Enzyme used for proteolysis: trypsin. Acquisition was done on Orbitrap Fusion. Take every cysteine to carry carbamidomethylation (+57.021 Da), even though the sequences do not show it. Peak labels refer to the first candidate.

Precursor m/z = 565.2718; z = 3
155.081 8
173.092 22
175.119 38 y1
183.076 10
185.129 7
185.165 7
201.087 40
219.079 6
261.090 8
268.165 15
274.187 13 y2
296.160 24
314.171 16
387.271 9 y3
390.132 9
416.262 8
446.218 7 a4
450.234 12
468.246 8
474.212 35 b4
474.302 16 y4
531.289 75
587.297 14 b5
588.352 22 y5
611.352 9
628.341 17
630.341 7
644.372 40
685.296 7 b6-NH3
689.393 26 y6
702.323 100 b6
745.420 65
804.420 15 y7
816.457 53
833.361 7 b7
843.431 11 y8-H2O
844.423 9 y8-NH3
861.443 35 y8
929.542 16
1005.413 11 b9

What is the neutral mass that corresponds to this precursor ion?
1692.794 Da, the result of (m/z minus 1.00728) times 3.

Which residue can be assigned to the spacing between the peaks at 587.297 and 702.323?
The gap comes to 115.026. The residue that fits is aspartate (D), residue mass 115.027.

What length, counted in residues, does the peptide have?
The peptide is 15 residues long.

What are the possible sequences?
RMGEIDMGDTNSIVR 99%
Probable second peptide in the scan: EALATLGGIER (2+), giving b2 201.087, b3 314.171, y5 531.289, y6 644.372, y7 745.420, y8 816.457, y9 929.542